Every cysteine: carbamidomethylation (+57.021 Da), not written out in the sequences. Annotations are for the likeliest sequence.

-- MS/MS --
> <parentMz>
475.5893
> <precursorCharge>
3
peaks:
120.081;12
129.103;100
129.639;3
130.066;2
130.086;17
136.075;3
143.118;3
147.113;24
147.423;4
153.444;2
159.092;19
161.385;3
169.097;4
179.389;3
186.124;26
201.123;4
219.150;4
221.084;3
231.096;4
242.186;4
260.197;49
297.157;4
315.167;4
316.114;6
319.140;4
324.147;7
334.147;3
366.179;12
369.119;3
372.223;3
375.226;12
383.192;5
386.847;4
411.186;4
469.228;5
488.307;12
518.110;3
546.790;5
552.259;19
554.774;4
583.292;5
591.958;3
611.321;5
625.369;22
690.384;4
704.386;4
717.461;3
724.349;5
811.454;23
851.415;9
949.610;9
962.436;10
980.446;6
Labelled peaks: 129.103: y1-H2O | 130.086: y1-NH3 | 147.113: y1 | 159.092: Imm-W | 169.097: b2-NH3 | 186.124: b2 | 242.186: y2-H2O | 260.197: y2 | 297.157: b3-H2O | 315.167: b3 | 316.114: int. EEG | 324.147: int. WH | 366.179: int. HID | 375.226: y3 | 469.228: b8++ | 488.307: y4 | 546.790: y9-H2O++ | 552.259: int. WHID | 583.292: b10++ | 611.321: y10-H2O++ | 625.369: y5 | 811.454: y6
Putative IDs:
* GKEEGIWHIDLK | 99%
Modifications: none
Monoisotopic mass: 1423.7460 Da
Explained intensity: 74%
Cleavages seen: 8 of 11
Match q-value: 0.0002
Source protein: Hydroxysteroid dehydrogenase-like protein 2 (LOC113494723, A0A7E5VKX6)
Position in protein: 356-367
Neutral mass: 1423.746 Da

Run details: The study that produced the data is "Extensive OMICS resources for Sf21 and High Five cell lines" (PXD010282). The study covers Spodoptera frugiperda and Trichoplusia ni. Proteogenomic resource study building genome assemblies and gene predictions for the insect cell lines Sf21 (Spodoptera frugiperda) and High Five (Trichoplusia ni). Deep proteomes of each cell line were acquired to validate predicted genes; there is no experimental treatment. The sample: strain: High Five; material: cells; extract: tryptic peptides, high pH reversed-phase prefractionated; method: MaxQuant Andromeda peak list, HCD FTMS. The digesting enzyme was trypsin. Fragment m/z values are singly charged equivalents where a charge could be assigned, and as recorded otherwise.